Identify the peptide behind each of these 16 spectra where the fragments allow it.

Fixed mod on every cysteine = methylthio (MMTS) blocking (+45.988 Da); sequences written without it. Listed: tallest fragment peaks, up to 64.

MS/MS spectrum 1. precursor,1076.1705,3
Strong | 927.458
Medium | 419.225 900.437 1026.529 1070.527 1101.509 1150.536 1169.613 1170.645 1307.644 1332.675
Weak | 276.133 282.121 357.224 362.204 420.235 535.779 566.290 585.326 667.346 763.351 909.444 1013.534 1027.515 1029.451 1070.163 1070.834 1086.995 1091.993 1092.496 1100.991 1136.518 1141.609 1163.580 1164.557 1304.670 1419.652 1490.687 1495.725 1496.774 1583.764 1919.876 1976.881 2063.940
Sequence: ISRVEAEDVGVYYCAN[+0.9840]LQELPYTFGGGTK
P(correct): 70%
Also possible: ISRVEAEDVGVYYCANLQ[+0.9840]ELPYTFGGGTK, probability 20%
Measured neutral mass: 3225.490 Da
Fragment assignments (best match): 927.46 y9; 900.44 b8; 1150.54 b20^2; 419.23 y5; 667.35 y7; 909.44 y9-H2O; 585.33 b5; 362.20 y4; 1029.45 b18^2; 566.29 y6; 1070.16 precursor-H2O^3; 357.22 b3

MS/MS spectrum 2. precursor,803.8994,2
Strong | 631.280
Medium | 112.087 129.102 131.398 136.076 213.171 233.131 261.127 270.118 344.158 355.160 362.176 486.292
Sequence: M[+15.9949]ITAAYVPLPTYHN
P(correct): 70%
Also possible: another sequence or form, probability 30%
Measured neutral mass: 1605.784 Da
Fragment assignments: 631.28 y5; 233.13 a2; 270.12 y2; 362.18 b3; 344.16 b3-H2O; 261.13 b2; 136.08 imm Y

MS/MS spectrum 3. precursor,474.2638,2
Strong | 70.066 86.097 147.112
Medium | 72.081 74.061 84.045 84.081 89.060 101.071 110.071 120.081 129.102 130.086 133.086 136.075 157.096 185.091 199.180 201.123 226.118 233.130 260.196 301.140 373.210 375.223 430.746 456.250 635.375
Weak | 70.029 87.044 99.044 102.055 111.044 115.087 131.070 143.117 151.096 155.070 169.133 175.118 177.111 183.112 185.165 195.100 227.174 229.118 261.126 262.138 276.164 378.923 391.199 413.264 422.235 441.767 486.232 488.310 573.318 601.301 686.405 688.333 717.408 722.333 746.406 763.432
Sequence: SPQFIN[+0.9840]LK
P(correct): 99%
Modifications: deamidation on N6 | Elemental formula: C44H70N10O13 | Mass error: +0.7 ppm | Measured neutral mass: 946.513 Da
Fragment assignments: 86.10 imm L/I; 70.07 imm P; 147.11 y1; 260.20 y2; 129.10 y1-H2O; 157.10 a2; 201.12 IN[+0.9840]-CO internal; 101.07 imm Q; 130.09 y1-NH3; 84.08 imm K-NH3; 120.08 imm F; 185.09 b2; 375.22 y3; 84.05 imm Q-NH3; 226.12 PQ internal; 430.75 y7^2; 635.38 y5; 229.12 IN[+0.9840] internal; 763.43 y6; 746.41 y6-NH3; 422.24 y7-NH3^2; 688.33 b6; 488.31 y4

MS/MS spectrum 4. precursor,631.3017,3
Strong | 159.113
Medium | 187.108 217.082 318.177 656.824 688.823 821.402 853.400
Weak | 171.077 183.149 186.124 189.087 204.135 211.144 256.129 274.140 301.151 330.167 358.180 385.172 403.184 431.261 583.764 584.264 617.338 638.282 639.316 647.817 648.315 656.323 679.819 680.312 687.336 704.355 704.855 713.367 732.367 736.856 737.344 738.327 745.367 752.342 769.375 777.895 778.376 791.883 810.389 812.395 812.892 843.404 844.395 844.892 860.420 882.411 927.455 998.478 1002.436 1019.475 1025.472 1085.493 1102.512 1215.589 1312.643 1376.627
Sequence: SVSELPIM[+15.9949]HQDWLNGK and a sodium ion in place of a proton (+21.982 Da), position not fixed by the fragments
P(correct): 90%
Measured neutral mass: 1890.883 Da
Fragment assignments: 159.11 a2; 688.82 y11^2; 187.11 b2; 656.82 y11-CH4SO^2; 821.40 y14-CH4SO^2; 217.08 SE internal; 853.40 y14^2; 318.18 y3; 204.14 y2; 745.37 y12^2; 183.15 LP-CO internal; 1102.51 y9-CH4SO; 1312.64 y11-CH4SO; 713.37 y12-CH4SO^2; 617.34 y5; 211.14 LP internal; 358.18 PIM[+15.9949] internal; 680.31 y11-NH3^2; 1019.48 y8; 431.26 y4; 844.89 b14^2; 189.09 SE-CO internal; 385.17 b4-H2O; 256.13 b3-H2O; 330.17 SEL internal; 274.14 b3; 301.15 y3-NH3; 1376.63 y11; 844.40 y14-H2O^2; 638.28 b11^2; 882.41 y7; 1215.59 y10-CH4SO; 736.86 y12-NH3^2; 1002.44 y8-NH3; 403.18 b4; 679.82 y11-H2O^2; 584.26 y9^2 isotope; 583.76 y9^2; 186.12 y2-H2O

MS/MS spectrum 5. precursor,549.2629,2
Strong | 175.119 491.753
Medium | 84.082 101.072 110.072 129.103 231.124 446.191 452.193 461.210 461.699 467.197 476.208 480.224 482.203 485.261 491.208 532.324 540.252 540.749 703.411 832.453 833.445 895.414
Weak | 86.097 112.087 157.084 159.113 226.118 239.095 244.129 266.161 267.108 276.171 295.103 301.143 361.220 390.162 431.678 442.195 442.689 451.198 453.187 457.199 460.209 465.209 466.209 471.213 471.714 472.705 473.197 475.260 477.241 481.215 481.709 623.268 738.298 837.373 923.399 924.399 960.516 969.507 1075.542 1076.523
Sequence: DKVEENSVR and a sodium ion in place of a proton (+21.982 Da), position not fixed by the fragments
P(correct): 90%
Measured neutral mass: 1096.511 Da
Fragment assignments: 491.75 y8^2; 175.12 y1; 540.75 precursor-NH3^2; 84.08 imm K-NH3; 476.21 b4-H2O; 540.25 precursor-H2O^2; 895.41 a8; 361.22 y3; 738.30 y6-NH3; 475.26 y4; 226.12 b2-H2O; 924.40 b8 isotope; 112.09 imm R-NH3; 623.27 b5; 837.37 y7-NH3; 923.40 b8; 244.13 b2

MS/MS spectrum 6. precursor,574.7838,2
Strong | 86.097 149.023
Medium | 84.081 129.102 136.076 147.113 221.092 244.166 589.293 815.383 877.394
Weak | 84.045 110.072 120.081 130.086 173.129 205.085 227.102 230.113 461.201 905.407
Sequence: YGIPEPPEPK plus a sodium ion in place of a proton (+21.982 Da), site not determined
P(correct): 90%
Measured neutral mass: 1147.553 Da
Fragment assignments: 86.10 imm L/I; 815.38 y7; 136.08 imm Y; 589.29 y5; 147.11 y1; 244.17 y2; 84.08 imm K-NH3; 129.10 y1-H2O; 221.09 b2; 905.41 b8; 130.09 y1-NH3; 227.10 PE internal; 84.05 imm E-H2O

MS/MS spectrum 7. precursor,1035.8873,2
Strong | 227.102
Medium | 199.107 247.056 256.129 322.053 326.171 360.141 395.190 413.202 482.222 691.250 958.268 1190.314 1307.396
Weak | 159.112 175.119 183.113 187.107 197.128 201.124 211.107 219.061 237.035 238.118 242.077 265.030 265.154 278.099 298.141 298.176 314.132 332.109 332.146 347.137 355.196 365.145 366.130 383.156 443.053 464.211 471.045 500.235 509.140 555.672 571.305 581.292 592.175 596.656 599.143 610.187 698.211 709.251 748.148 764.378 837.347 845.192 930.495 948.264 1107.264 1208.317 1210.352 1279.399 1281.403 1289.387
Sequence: DCGCKPCICTVPEVSSVF
P(correct): 99%
Modifications: only the fixed ones | Elemental formula: C83H135N19O26S8 | Mass error: +0.4 ppm | Measured neutral mass: 2069.760 Da | Termini: one end was not made by the enzyme
Fragment assignments: 1307.40 b11; 1190.31 b10-H2O; 958.27 b8; 322.05 b3; 845.19 b7; 1208.32 b10; 599.14 b5; 1107.26 b9; 1289.39 b11-H2O; 237.04 a2; 764.38 y7; 265.15 y2; 471.05 b4; 1279.40 a11; 265.03 b2; 443.05 a4

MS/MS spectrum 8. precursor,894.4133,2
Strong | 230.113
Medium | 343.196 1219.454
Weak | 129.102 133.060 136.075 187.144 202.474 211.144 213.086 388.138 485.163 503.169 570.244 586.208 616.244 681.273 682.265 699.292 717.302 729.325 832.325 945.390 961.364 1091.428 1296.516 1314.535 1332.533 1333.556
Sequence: ESGNDTIDEEELILPN
P(correct): 99%
Modifications: none | Elemental formula: C74H118N18O33 | Mass error: +0.7 ppm | Measured neutral mass: 1786.812 Da | Termini: one end was not made by the enzyme
Fragment assignments: 230.11 y2; 343.20 y3; 1219.45 b11; 213.09 y2-NH3; 1332.53 b12; 133.06 y1; 832.33 b8; 717.30 b7; 1314.54 b12-H2O; 961.36 b9; 699.29 b7-H2O; 503.17 b5; 586.21 b6-H2O; 485.16 b5-H2O; 388.14 b4; 211.14 LP internal

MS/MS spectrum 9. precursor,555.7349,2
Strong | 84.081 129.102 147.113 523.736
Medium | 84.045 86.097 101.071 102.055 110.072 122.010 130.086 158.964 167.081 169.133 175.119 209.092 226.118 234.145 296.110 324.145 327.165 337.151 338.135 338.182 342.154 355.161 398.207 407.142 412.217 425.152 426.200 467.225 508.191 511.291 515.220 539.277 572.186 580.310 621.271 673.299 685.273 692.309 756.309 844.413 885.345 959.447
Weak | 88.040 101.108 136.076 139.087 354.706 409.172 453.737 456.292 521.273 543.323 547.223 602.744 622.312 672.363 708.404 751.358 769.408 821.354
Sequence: KN[-17.0265]EALM[+15.9949]ECK
P(correct): 65%
Also possible: another sequence or form, probability 35%
Measured neutral mass: 1109.455 Da
Fragment assignments: 129.10 y1-H2O; 523.74 precursor-CH4SO^2; 84.08 imm K-NH3; 147.11 y1; 296.11 y2; 209.09 b2-NH3; 226.12 b2; 86.10 imm L/I; 355.16 b3; 130.09 y1-NH3; 756.31 y6; 692.31 y6-CH4SO; 84.05 imm E-H2O; 102.06 imm E; 508.19 y4-CH4SO; 572.19 y4; 685.27 y5; 327.17 a3; 426.20 b4; 621.27 y5-CH4SO; 539.28 b5; 338.14 b3-NH3; 407.14 y3-H2O; 337.15 b3-H2O; 885.35 y7; 425.15 y3; 547.22 precursor-NH3^2; 821.35 y7-CH4SO; 101.11 a1; 751.36 b7-CH4SO; 521.27 b5-H2O; 409.17 b4-NH3

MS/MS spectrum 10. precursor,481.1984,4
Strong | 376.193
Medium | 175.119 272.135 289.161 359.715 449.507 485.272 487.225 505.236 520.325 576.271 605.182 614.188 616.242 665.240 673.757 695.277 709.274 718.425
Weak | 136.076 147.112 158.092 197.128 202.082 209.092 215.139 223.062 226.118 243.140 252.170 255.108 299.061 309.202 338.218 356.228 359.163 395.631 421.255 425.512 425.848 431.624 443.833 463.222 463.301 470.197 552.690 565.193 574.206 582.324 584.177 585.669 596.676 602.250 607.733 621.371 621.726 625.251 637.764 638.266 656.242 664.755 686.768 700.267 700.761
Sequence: NKIEPLGYCEDAESNR + a calcium ion in place of two protons (+37.947 Da) (site open)
P(correct): 90%
Measured neutral mass: 1920.764 Da
Fragment assignments: 376.19 y3; 673.76 b11^2; 505.24 y4; 487.23 y4-H2O; 709.27 b12^2; 614.19 y10^2; 485.27 b4; 175.12 y1; 289.16 y2; 665.24 b11-NH3^2; 272.14 y2-NH3; 576.27 y5; 605.18 y10-H2O^2; 700.76 b12-NH3^2; 136.08 imm Y; 582.32 b5; 664.76 b11-H2O^2; 226.12 b2-NH3; 158.09 y1-NH3; 338.22 b3-H2O; 243.14 b4^2; 700.27 b12-H2O^2; 356.23 b3; 359.16 y3-NH3; 202.08 SN internal

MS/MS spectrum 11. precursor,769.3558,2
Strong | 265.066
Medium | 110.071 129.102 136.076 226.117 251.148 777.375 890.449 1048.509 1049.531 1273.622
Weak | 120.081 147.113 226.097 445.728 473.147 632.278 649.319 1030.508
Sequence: LHNFHQLSAPQPC
P(correct): 90%
Modifications: only the fixed ones | Elemental formula: C67H100N20O18S2 | Mass error: +0.3 ppm | Measured neutral mass: 1536.697 Da | Termini: one end was not made by the enzyme
Fragment assignments: 265.07 y2; 226.12 PQ internal; 777.38 b6; 890.45 b7; 1273.62 b11; 1048.51 b9; 110.07 imm H; 251.15 b2; 473.15 y4-NH3; 1030.51 b9-H2O; 649.32 b5; 120.08 imm F; 632.28 b5-NH3; 445.73 b7^2

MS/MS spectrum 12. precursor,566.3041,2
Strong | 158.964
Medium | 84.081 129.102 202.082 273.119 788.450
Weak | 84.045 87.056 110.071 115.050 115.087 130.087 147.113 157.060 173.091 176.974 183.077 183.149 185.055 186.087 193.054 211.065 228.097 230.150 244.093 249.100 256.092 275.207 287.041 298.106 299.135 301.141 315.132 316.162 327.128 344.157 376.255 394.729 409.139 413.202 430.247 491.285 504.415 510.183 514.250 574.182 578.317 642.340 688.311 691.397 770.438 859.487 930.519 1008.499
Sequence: SNAAPLSN[+0.9840]TKK
P(correct): 99%
Modifications: deamidation on N8 | Elemental formula: C47H82N14O18 | Mass error: +0.4 ppm | Measured neutral mass: 1130.594 Da
Fragment assignments: 273.12 b3; 202.08 b2; 788.45 y7; 84.08 imm K-NH3; 129.10 y1-H2O; 376.26 y3; 147.11 y1; 859.49 y8; 394.73 y7^2; 578.32 y5; 130.09 y1-NH3; 344.16 b4; 930.52 y9; 413.20 PLSN[+0.9840] internal; 770.44 y7-H2O; 491.29 y4; 691.40 y6; 256.09 b3-NH3; 230.15 TK internal; 316.16 a4; 430.25 y8^2; 327.13 b4-NH3; 87.06 imm N; 185.06 b2-NH3; 514.25 PLSN[+0.9840]T internal; 275.21 y2; 186.09 NA internal

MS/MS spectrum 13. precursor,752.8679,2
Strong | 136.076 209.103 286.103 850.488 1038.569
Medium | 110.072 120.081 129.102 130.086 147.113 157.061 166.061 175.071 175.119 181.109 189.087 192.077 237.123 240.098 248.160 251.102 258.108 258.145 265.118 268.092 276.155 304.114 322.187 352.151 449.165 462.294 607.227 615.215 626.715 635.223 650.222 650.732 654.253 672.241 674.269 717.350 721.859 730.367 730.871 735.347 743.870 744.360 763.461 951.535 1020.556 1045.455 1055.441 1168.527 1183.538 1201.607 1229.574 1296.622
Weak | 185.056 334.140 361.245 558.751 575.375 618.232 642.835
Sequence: AHLSENELEALEK with a sodium ion in place of a proton (+21.982 Da); the site is not settled
P(correct): 90%
Measured neutral mass: 1503.721 Da
Fragment assignments: 209.10 b2; 1296.62 y11; 1183.54 y10; 129.10 y1-H2O; 147.11 y1; 322.19 b3; 130.09 y1-NH3; 717.35 y12^2; 110.07 imm H; 181.11 a2; 258.15 y2-H2O; 276.16 y2; 1045.46 b9; 1229.57 b11; 558.75 b10^2

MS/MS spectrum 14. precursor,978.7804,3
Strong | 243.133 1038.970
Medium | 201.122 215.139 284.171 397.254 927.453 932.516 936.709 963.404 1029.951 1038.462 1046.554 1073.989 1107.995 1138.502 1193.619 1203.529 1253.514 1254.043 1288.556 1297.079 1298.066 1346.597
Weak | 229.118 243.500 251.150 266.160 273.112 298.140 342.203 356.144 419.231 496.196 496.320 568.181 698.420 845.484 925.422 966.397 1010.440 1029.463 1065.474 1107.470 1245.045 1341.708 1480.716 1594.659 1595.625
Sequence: IEVSTEEAPEEENDFFNSFTTVLHK with a sodium ion in place of a proton (+21.982 Da) (unlocalised)
P(correct): 90%
Measured neutral mass: 2933.319 Da
Fragment assignments: 243.13 b2; 1038.97 y17^2 isotope; 215.14 a2; 1038.46 y17^2; 1297.08 y22^2; 1073.99 y18^2; 284.17 y2; 397.25 y3; 1346.60 y23^2; 1138.50 y19^2; 1193.62 y10; 1288.56 y22-NH3^2; 932.52 y8; 201.12 TV internal; 1029.95 y17-NH3^2; 1046.55 y9; 845.48 y7; 251.15 LH internal; 1245.05 y21-NH3^2; 1029.46 y17-H2O^2; 698.42 y6; 496.32 y4; 298.14 EAP internal; 1594.66 b14; 925.42 y15^2; 1065.47 y18-NH3^2; 342.20 b3; 229.12 EV internal; 266.16 y2-H2O

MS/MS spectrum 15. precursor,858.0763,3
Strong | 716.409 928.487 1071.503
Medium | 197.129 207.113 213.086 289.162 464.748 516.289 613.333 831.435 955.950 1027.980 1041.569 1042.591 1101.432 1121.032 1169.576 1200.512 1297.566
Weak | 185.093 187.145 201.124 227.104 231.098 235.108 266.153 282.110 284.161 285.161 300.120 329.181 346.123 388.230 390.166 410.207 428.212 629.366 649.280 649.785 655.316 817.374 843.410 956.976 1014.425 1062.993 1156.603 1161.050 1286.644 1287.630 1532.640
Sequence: AYPVSGSPEYLTEDLPDSIQVGGR + a sodium ion in place of a proton (+21.982 Da) (site open)
P(correct): 90%
Measured neutral mass: 2571.207 Da
Fragment assignments: 1071.50 y20^2; 928.49 y9; 716.41 y7; 1041.57 y10; 1169.58 y22^2; 1121.03 y21^2; 1027.98 y19^2; 955.95 y17^2; 207.11 a2; 197.13 PV internal; 831.44 y8; 516.29 y5; 289.16 y3; 213.09 PD internal; 464.75 y9^2; 300.12 PDS internal; 388.23 y4; 235.11 b2; 1156.60 y11; 428.21 PVSGS internal; 231.10 TE internal; 1161.05 y22-NH3^2; 1062.99 y20-NH3^2; 629.37 y6; 284.16 PVS internal; 346.12 TED internal; 329.18 SIQ internal; 282.11 PDS-H2O internal; 201.12 SI internal; 185.09 SP internal

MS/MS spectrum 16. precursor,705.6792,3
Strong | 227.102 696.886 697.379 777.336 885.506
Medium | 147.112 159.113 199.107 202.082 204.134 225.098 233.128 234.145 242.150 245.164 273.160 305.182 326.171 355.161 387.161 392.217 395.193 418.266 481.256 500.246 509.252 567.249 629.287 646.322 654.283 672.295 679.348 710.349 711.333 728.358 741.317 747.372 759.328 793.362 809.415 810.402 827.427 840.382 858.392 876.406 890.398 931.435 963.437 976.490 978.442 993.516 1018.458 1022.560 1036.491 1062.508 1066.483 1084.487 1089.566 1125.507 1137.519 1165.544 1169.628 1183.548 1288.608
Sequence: NSGQIEVVPEVSVSSSHSSVS
P(correct): 99%
Modifications: none | Elemental formula: C87H143N25O36 | Mass error: +1.4 ppm | Measured neutral mass: 2114.016 Da | Termini: one end was not made by the enzyme
Fragment assignments: 777.34 y8; 827.43 b8; 728.36 b7; 810.40 b8-NH3; 326.17 VPE internal; 963.44 y10; 672.30 y7-H2O; 387.16 b4; 711.33 b7-NH3; 629.29 b6; 202.08 b2; 1288.61 y13; 858.39 y9-H2O; 1062.51 y11; 500.25 b5; 1036.49 b10-NH3; 759.33 y8-H2O; 809.42 b8-H2O; 710.35 b7-H2O; 876.41 y9

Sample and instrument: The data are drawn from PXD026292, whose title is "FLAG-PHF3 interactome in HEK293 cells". Sample organism: Homo sapiens. The study identifies PHF3 as a reader of the phosphorylated RNA polymerase II C-terminal domain and a regulator of transcription and mRNA stability. This dataset maps the PHF3 interactome: FLAG-tagged PHF3 was transiently expressed in HEK293T cells and immunoprecipitated with anti-FLAG beads, with empty-vector immunoprecipitations as controls, across several independent experiments. Conditions of this sample: strain: HEK293T; material: cells (anti-FLAG immunoprecipitate); time: 48 h after transfection; extract: glycine eluate, trypsin digest. Digestion protease: trypsin. Fragment spectra were generated by HCD and measured on Q Exactive.